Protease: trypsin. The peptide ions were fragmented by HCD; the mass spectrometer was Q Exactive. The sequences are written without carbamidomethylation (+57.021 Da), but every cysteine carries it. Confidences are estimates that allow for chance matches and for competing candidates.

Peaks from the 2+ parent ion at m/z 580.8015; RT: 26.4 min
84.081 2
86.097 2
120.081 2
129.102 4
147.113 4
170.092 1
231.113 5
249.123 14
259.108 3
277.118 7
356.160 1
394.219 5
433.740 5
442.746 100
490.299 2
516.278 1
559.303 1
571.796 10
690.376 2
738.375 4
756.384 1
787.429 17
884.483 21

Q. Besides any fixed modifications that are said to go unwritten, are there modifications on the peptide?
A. No reportable modification.

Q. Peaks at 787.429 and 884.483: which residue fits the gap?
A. Observed difference: 97.054. Matching residue: proline (P). Residue mass: 97.053.

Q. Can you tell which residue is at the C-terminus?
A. K = lysine.

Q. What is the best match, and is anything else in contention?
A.
1) EFPPAEAGSKK - very strong

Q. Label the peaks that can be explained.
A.
K-NH3 immonium: 84.081
F immonium: 120.081
y(1)-H2O: 129.102
y(1): 147.113
a(2): 249.123
b(2)-H2O: 259.108
b(2): 277.118
b(3)-H2O: 356.160
y(8) 2+: 394.219
y(9)-H2O 2+: 433.740
y(9) 2+: 442.746
y(5): 490.299
y(10) 2+: 516.278
prec-H2O 2+: 571.796
y(7): 690.376
y(8): 787.429
y(9): 884.483

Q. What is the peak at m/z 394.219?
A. The ion y(8) 2+ gives the peak at m/z 394.219; it corresponds to the last 8 residues (PAEAGSKK), charge 2+.

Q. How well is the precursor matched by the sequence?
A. Calculation gives m/z 580.8009, hence an error of +1.0 ppm.

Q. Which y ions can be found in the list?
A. y1, y5, y7, y8, y9 and y10.